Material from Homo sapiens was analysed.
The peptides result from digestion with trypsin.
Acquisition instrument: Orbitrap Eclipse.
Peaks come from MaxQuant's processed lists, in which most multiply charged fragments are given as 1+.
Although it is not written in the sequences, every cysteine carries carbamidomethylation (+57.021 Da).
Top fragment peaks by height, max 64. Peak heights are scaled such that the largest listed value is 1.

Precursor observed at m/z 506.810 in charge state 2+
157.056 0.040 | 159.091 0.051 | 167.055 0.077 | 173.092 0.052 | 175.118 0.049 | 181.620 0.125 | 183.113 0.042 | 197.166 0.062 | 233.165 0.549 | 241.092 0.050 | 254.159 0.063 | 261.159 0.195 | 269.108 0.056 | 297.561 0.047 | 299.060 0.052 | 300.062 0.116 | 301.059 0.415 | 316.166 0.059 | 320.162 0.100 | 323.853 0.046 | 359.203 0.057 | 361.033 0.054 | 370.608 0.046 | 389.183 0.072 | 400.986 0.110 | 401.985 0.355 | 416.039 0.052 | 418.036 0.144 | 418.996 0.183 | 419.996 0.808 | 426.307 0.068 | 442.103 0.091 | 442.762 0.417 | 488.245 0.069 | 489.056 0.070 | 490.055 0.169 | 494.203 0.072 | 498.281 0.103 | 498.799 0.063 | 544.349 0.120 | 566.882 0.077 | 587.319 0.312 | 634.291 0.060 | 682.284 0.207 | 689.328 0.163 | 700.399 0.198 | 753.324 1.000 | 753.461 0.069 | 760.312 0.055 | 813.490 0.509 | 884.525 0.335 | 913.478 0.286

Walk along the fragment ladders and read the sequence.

Neutral mass 1011.605 Da (precursor m/z 506.810, 2+).

The y ladder begins at 19.018 (water plus a proton) and is read from the C-terminus:
y1 175.118: +156.100 = R
y3 359.203: +184.085 = tentatively P + S, order unknown
y4 488.245: +129.042 = E
y5 587.319: +99.074 = V
y6 700.399: +113.080 = L/I
y7 813.490: +113.091 = L/I
y8 884.525: +71.035 = A
The whole peptide (MH+) lies 128.09 above the last y ion, matching K

Result: KALLVE[184.085 Da]R, incomplete where a mass is shown. L is written for L/I.

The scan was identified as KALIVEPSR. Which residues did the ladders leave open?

Gap 184.085 -> PS (184.085)
Peptide mass: 1011.608 Da (calculated).

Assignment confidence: 99%
Annotation:
175.118	y_1
183.113	b_2-NH3
359.203	y_3
426.307	b_4
442.762	y_8++
488.245	y_4
587.319	y_5
700.399	y_6
813.490	y_7
884.525	y_8